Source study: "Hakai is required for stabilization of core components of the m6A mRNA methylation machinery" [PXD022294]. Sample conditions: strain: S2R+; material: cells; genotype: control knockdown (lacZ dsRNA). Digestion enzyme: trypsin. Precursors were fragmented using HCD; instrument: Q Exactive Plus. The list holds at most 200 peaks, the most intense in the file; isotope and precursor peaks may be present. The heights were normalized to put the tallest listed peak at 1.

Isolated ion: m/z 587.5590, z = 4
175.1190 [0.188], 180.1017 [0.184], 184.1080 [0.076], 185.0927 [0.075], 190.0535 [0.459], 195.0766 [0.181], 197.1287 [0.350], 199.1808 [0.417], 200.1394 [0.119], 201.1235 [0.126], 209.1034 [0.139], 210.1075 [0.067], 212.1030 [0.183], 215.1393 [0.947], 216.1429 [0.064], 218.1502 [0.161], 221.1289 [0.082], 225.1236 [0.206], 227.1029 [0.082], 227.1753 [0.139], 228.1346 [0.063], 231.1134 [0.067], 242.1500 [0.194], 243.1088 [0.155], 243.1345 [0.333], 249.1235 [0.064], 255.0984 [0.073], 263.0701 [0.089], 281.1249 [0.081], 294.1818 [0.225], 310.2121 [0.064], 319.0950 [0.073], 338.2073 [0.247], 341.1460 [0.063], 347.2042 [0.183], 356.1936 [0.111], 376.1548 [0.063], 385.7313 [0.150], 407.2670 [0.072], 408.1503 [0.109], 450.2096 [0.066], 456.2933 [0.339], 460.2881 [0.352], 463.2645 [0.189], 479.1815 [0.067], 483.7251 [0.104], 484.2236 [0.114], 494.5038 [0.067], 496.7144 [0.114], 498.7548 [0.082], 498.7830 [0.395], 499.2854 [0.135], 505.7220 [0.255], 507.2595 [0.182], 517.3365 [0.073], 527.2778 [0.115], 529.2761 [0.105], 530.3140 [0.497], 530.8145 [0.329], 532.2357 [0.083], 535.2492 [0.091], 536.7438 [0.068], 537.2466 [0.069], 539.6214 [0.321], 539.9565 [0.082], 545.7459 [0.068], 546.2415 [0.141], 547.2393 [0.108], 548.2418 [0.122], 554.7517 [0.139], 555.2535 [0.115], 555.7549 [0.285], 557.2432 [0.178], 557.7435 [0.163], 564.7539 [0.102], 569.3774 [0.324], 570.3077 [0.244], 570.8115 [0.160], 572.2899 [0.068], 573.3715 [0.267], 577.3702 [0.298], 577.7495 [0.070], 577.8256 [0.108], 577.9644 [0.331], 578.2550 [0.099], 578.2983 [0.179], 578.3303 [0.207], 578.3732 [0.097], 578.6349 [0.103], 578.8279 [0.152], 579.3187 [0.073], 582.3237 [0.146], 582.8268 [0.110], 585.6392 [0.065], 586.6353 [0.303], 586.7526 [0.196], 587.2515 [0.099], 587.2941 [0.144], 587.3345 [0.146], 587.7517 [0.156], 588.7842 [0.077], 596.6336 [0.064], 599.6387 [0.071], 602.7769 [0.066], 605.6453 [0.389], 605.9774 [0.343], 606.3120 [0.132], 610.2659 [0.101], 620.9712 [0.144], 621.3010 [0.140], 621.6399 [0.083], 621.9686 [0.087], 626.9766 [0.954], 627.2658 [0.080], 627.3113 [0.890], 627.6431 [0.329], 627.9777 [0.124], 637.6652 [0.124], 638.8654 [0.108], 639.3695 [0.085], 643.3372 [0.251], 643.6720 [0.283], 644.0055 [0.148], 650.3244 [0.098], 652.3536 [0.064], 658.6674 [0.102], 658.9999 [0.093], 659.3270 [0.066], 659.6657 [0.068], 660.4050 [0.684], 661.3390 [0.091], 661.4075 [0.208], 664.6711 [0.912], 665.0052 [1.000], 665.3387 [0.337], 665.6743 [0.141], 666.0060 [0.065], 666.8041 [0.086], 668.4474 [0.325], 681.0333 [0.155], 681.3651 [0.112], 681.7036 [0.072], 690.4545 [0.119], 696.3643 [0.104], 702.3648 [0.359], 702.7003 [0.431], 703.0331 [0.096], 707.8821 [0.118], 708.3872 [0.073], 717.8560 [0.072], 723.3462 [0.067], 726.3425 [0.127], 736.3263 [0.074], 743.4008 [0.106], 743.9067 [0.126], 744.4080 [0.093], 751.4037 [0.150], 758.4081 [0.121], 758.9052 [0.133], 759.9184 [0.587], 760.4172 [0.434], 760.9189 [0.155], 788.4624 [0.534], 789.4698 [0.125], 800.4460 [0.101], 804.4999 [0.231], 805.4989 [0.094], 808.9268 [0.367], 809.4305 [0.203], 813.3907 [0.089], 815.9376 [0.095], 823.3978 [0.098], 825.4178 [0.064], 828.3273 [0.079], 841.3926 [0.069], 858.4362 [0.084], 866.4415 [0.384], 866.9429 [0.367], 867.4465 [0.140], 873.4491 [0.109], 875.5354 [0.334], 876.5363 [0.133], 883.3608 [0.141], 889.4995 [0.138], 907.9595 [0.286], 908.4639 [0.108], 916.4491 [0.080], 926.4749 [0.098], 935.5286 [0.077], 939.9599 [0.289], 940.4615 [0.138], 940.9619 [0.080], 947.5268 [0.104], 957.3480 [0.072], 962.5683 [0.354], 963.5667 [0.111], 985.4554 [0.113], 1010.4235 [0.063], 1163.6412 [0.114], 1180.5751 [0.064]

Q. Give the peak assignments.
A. {"175.1190": "y1 +R", "347.2042": "y3 +AT", "460.2881": "y4 +L", "573.3715": "y5 +L", "660.4050": "y6 +S", "788.4624": "y7 +Q", "463.2645": "y8^2 +H", "498.7830": "y9^2 +A", "707.8821": "y12^2 +FRD", "758.4081": "y13^2 +T", "808.9268": "y14^2 +T", "539.6214": "y14^3", "866.4415": "y15^2 +D", "577.9644": "y15^3", "939.9599": "y16^2 +M[Oxidation]", "626.9766": "y16^3", "664.6711": "y17^3 +L", "498.7548": "y17^4", "702.3648": "y18^3 +L", "243.1345": "b2 +EL", "385.7313": "y7-18^2", "907.9595": "y16-64^2", "225.1236": "b2-18", "338.2073": "b3-18", "215.1393": "a2", "376.1548": "internal-LM[Oxidation]D", "216.1429": "a2 13C", "499.2854": "y9^2 13C", "539.9565": "y14^3 13C", "578.2983": "y15^3 13C", "578.6349": "y15^3 13C2", "627.3113": "y16^3 13C", "627.6431": "y16^3 13C2", "627.9777": "y16^3 13C3", "661.4075": "y6 13C", "665.0052": "y17^3 13C", "665.3387": "y17^3 13C2", "665.6743": "y17^3 13C3", "702.7003": "y18^3 13C", "703.0331": "y18^3 13C2", "708.3872": "y12^2 13C", "758.9052": "y13^2 13C", "789.4698": "y7 13C", "809.4305": "y14^2 13C", "866.9429": "y15^2 13C", "867.4465": "y15^2 13C2", "908.4639": "y16-64^2 13C", "940.4615": "y16^2 13C", "940.9619": "y16^2 13C2"}

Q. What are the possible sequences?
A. ELLLM[Oxidation]DTTFRDAHQSLLATR
Probability: 99%
Also possible: -